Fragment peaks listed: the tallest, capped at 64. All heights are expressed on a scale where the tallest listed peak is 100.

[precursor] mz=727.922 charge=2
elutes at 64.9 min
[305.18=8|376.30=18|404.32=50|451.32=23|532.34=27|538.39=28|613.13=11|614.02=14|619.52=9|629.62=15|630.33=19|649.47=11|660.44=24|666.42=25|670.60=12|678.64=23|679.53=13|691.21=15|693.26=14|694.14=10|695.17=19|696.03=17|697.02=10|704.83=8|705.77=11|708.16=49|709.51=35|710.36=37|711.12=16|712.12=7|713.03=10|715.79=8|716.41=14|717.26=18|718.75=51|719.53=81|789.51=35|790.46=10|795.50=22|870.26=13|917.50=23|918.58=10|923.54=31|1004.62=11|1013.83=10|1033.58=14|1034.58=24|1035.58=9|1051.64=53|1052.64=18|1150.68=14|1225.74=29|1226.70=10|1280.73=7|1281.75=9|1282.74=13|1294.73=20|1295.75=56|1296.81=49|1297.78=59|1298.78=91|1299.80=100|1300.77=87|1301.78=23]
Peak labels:
y1 +K[TMTpro]	451.32
y2 +S	538.39
y3 +Q	666.42
y4 +E	795.50
y5 +Q	923.54
y6 +Q	1051.64
b1 +[TMTpro]-V	404.32
b2 +Q	532.34
b3 +Q	660.44
b4 +E	789.51
b5 +Q	917.50
b6 +S	1004.62
y6-H2O	1033.58
y6-NH3	1034.58
a1	376.30
prec-H2O²⁺	718.75
b4 iso1	790.46
b5 iso1	918.58
y6-NH3 iso1	1035.58
y6 iso1	1052.64
Proposed peptides: {"[TMTpro]-VQQEQSK[TMTpro]": 0.99}
Monoisotopic mass: 1453.8386 Da
Share of listed intensity explained: 31%
Cleavages seen: 6 of 6
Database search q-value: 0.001
Protein match: Rab GTPase-binding effector protein 2 (RABEP2, Q9H5N1)
Residues: 491-497
Taxon: Homo sapiens
Residues whose order the peaks leave open: none

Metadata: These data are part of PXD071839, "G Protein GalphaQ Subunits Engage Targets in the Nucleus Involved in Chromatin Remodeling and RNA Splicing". Sample source (organism): Homo sapiens. The proteins underwent trypsin digestion. Peptides were fragmented with CID and the spectra were recorded on Orbitrap Fusion. Fragment masses are of low resolution, good to about 0.5 m/z.